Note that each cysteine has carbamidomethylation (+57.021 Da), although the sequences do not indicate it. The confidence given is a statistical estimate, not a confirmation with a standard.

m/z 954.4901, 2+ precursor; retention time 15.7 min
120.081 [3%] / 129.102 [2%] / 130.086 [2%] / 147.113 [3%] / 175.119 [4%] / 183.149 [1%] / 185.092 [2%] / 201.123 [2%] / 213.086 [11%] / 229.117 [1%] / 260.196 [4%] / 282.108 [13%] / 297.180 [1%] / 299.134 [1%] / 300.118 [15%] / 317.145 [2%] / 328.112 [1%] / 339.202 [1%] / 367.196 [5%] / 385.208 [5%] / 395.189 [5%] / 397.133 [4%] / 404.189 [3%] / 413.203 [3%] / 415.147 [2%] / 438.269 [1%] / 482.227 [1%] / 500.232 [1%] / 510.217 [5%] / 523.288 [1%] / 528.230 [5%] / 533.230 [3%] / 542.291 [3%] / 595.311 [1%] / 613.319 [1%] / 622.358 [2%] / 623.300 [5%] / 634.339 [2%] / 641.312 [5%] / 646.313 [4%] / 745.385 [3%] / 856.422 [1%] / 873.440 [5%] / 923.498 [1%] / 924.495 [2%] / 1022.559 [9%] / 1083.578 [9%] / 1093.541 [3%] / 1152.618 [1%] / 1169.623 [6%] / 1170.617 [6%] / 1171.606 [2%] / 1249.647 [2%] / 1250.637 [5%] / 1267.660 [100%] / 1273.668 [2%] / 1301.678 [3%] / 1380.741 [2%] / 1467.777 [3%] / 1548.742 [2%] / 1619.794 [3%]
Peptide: LDPDSIPSPIQVIENDR (very high)
PTMs: none | Theoretical neutral mass: 1906.9636 Da | Cleavages seen: 12 of 16
Labelled peaks: 1267.660 = y11 | 300.118 = internal PDS | 282.108 = internal PDS-H2O | 213.086 = internal DP | 1083.578 = y9 | 1170.617 = y10 | 623.300 = b6-H2O | 510.217 = b5-H2O | 641.312 = b6 | 1250.637 = y11-NH3 | 873.440 = y7 | 385.208 = internal SIPS | 528.230 = b5 | 646.313 = y5 | 175.119 = y1 | 413.203 = internal PDSI | 404.189 = y3 | 1467.777 = y13 | 542.291 = y9++ | 745.385 = y6 | 533.230 = y4 | 185.092 = internal PS | 1380.741 = y12 | 415.147 = internal DPDS | 634.339 = y11++ | 1249.647 = y11-H2O | 622.358 = internal PSPIQV | 201.123 = a2 | 856.422 = y7-NH3 | 229.117 = b2 | 523.288 = internal PSPIQ | 613.319 = a6 | 438.269 = internal PIQV | 500.232 = a5 | 339.202 = internal PIQ | 328.112 = internal DPD

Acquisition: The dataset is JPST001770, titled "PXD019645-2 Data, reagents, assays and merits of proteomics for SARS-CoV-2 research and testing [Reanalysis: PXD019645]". The digesting enzyme was trypsin. Recorded on Orbitrap Fusion Lumos.